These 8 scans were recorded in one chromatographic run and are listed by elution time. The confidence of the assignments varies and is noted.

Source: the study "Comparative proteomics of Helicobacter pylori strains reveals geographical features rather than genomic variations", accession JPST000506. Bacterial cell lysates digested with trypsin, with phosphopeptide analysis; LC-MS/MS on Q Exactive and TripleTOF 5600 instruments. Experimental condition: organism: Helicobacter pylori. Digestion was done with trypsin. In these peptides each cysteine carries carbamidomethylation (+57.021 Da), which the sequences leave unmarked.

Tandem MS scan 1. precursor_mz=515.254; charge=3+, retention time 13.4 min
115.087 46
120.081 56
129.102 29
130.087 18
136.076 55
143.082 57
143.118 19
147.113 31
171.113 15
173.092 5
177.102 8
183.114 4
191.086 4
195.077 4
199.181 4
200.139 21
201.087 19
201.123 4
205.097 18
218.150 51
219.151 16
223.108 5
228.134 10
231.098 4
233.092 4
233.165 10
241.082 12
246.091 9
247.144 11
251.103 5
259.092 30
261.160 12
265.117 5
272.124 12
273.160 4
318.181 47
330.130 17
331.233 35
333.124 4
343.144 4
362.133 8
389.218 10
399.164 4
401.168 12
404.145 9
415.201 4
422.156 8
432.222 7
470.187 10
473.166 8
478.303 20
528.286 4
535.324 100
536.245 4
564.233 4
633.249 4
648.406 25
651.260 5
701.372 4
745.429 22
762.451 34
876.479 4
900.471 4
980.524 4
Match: AAEEYSMNLGFLAK (0.99)
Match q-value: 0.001 | Species: Helicobacter pylori
Peaks accounted for:
m/z 115.087: a(2)
m/z 120.081: F immonium
m/z 129.102: y(1)-H2O
m/z 130.087: y(1)-NH3
m/z 136.076: Y immonium
m/z 143.082: b(2)
m/z 143.118: int(LG-CO)
m/z 147.113: y(1)
m/z 171.113: int(LG)
m/z 173.092: int(AE-CO)
m/z 177.102: int(GF-CO)
m/z 200.139: y(2)-H2O
m/z 201.087: int(AE)
m/z 201.123: y(2)-NH3
m/z 205.097: int(GF)
m/z 218.150: y(2)
m/z 219.151: y(2) 13C
m/z 223.108: int(YS-CO)
m/z 228.134: int(NL)
m/z 231.098: int(EE-CO)
m/z 233.092: int(YS-H2O)
m/z 233.165: int(FL-CO)
m/z 241.082: int(EE-H2O)
m/z 246.091: int(MN)
m/z 251.103: int(YS)
m/z 259.092: int(EE)
m/z 261.160: int(FL)
m/z 272.124: b(3)
m/z 318.181: int(LGF)
m/z 330.130: int(AEE)
m/z 331.233: y(3)
m/z 333.124: int(SMN)
m/z 389.218: int(GFLA)
m/z 401.168: b(4)
m/z 404.145: int(EEY-H2O)
m/z 422.156: int(EEY)
m/z 432.222: int(NLGF)
m/z 478.303: y(4)
m/z 535.324: y(5)
m/z 564.233: b(5)
m/z 633.249: b(6)-H2O
m/z 648.406: y(6)
m/z 651.260: b(6)
m/z 745.429: y(7)-NH3
m/z 762.451: y(7)
m/z 980.524: y(9)

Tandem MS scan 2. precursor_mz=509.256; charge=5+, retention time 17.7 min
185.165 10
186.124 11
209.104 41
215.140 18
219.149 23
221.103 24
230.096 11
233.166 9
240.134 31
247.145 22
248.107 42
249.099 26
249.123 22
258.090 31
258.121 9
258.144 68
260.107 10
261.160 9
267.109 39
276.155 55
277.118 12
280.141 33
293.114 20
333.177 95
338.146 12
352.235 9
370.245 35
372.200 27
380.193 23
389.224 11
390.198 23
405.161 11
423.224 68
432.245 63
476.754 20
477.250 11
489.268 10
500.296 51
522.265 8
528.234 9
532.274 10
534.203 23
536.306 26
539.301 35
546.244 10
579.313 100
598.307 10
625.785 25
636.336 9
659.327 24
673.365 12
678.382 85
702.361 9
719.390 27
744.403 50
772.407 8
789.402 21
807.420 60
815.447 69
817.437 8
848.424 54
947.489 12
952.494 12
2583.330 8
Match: RTNKPCFESEVLEHAAHLFEK (0.90)
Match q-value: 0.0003
Peaks accounted for:
m/z 258.144: y(2)-H2O
m/z 276.155: y(2)
m/z 280.141: int(HAA)
m/z 338.146: int(EHA)
m/z 372.200: b(3)
m/z 380.193: int(LEH)
m/z 390.198: int(LFE)
m/z 405.161: int(PCF)
m/z 423.224: y(3)
m/z 476.754: y(8)++
m/z 477.250: y(8)++ 13C
m/z 500.296: b(4)
m/z 532.274: y(9)-H2O++
m/z 534.203: int(PCFE)
m/z 536.306: y(4)
m/z 673.365: y(5)
m/z 744.403: y(6)
m/z 815.447: y(7)
m/z 952.494: y(8)

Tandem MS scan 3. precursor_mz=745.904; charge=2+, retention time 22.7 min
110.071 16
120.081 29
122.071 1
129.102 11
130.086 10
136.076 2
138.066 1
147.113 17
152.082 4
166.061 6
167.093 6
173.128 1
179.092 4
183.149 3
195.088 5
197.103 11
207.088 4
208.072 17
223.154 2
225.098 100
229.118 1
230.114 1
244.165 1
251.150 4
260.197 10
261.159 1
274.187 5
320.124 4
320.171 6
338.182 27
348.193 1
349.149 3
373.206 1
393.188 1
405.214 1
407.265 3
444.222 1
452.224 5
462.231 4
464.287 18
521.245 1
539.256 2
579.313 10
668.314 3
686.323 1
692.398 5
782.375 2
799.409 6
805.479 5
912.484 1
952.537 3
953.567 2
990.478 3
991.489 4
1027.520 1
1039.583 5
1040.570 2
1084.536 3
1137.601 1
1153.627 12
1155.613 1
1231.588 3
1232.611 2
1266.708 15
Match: SHLNSFLIDGFIK (0.99)
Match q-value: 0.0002 | Species: Helicobacter pylori
Peaks accounted for:
m/z 110.071: H immonium
m/z 120.081: F immonium
m/z 129.102: y(1)-H2O
m/z 130.086: y(1)-NH3
m/z 147.113: y(1)
m/z 197.103: a(2)
m/z 207.088: b(2)-H2O
m/z 223.154: int(HL-CO)
m/z 225.098: b(2)
m/z 229.118: int(ID)
m/z 251.150: int(HL)
m/z 260.197: y(2)
m/z 261.159: int(FL)
m/z 320.124: int(DGF)
m/z 320.171: b(3)-H2O
m/z 338.182: b(3)
m/z 348.193: int(SFL)
m/z 349.149: int(NSF)
m/z 407.265: y(3)
m/z 452.224: b(4)
m/z 462.231: int(LNSF)
m/z 464.287: y(4)
m/z 521.245: b(5)-H2O
m/z 539.256: b(5)
m/z 579.313: y(5)
m/z 668.314: b(6)-H2O
m/z 686.323: b(6)
m/z 692.398: y(6)
m/z 782.375: b(7)-NH3
m/z 799.409: b(7)
m/z 805.479: y(7)
m/z 1027.520: b(9)
m/z 1039.583: y(9)
m/z 1040.570: y(9) 13C
m/z 1084.536: b(10)
m/z 1153.627: y(10)
m/z 1266.708: y(11)

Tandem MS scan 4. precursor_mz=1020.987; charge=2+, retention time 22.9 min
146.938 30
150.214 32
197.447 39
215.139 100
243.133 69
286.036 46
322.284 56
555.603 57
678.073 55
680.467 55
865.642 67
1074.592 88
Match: ELMPEGYM(+15.99)PLDGSFTPIK (0.55)
Peaks accounted for:
m/z 215.139: a(2)
m/z 243.133: b(2)
m/z 1074.592: y(10)

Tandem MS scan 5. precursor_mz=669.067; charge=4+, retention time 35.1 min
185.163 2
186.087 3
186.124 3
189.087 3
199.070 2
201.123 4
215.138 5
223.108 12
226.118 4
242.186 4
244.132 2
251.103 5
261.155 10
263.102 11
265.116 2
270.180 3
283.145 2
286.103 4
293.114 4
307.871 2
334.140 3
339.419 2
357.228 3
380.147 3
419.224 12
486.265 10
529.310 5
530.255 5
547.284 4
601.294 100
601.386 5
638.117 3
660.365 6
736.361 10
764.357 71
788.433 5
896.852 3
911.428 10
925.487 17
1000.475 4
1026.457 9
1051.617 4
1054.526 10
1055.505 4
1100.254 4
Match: RSLEDYFDTSYEIEHQIQGTNK (0.99)
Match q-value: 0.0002
Peaks accounted for:
m/z 186.087: int(QG)
m/z 189.087: int(TS)
m/z 201.123: int(SL)
m/z 223.108: int(SY-CO)
m/z 251.103: int(SY)
m/z 261.155: y(2)
m/z 263.102: int(FD)
m/z 265.116: int(YE-CO)
m/z 293.114: int(YE)
m/z 357.228: b(3)
m/z 380.147: int(SYE)
m/z 419.224: y(4)
m/z 486.265: b(4)
m/z 530.255: y(5)-NH3
m/z 547.284: y(5)
m/z 601.294: b(5)
m/z 660.365: y(6)
m/z 736.361: a(6)
m/z 764.357: b(6)
m/z 788.433: y(7)
m/z 911.428: b(7)
m/z 925.487: y(8)
m/z 1026.457: b(8)
m/z 1054.526: y(9)

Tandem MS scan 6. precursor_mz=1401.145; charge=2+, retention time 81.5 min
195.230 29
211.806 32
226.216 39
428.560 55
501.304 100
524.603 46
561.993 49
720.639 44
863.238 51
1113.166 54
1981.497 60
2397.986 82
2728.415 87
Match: AECAELGYNPVDWGGEYEFIPVSAK (0.60)
Peaks accounted for:
m/z 501.304: y(5)
m/z 2397.986: b(21)

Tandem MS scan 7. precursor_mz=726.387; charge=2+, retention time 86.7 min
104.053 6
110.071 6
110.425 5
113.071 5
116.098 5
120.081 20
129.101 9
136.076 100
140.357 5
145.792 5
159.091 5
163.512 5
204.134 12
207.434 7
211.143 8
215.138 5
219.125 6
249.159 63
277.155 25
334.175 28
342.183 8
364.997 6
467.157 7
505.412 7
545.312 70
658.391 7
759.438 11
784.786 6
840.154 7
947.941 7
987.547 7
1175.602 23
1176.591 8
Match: IYGMDITLPLMGK (0.99)
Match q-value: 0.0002
Peaks accounted for:
m/z 104.053: M immonium
m/z 129.101: y(1)-H2O
m/z 136.076: Y immonium
m/z 204.134: y(2)
m/z 211.143: int(LP)
m/z 215.138: int(IT)
m/z 249.159: a(2)
m/z 277.155: b(2)
m/z 334.175: b(3)
m/z 342.183: int(PLM)
m/z 467.157: int(YGMD)
m/z 545.312: y(5)
m/z 658.391: y(6)
m/z 759.438: y(7)
m/z 987.547: y(9)
m/z 1175.602: y(11)
m/z 1176.591: y(11) 13C

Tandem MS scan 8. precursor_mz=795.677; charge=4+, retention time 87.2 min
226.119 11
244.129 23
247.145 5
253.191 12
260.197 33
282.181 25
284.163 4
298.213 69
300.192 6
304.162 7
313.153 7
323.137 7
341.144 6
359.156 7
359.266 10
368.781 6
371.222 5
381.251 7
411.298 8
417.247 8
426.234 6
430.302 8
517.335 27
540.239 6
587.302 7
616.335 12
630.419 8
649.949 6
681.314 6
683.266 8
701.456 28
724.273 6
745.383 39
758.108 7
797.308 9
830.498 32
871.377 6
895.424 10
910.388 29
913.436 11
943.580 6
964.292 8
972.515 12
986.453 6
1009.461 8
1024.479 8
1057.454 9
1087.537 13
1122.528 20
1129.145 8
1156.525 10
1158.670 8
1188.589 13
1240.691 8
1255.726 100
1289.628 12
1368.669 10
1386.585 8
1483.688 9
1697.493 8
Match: VVVISVDEHDNIFVDDKPTNLEALSAVIK (0.90)
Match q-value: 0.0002 | Species: Helicobacter pylori
Peaks accounted for:
m/z 244.129: int(DK)
m/z 247.145: int(FV)
m/z 260.197: y(2)
m/z 282.181: int(VIS-H2O)
m/z 298.213: b(3)
m/z 300.192: int(VIS)
m/z 313.153: int(PTN)
m/z 359.156: int(DDK)
m/z 359.266: y(3)
m/z 411.298: b(4)
m/z 426.234: int(PTNL)
m/z 430.302: y(4)
m/z 517.335: y(5)
m/z 630.419: y(6)
m/z 701.456: y(7)
m/z 830.498: y(8)
m/z 943.580: y(9)
m/z 1158.670: y(11)
m/z 1255.726: y(12)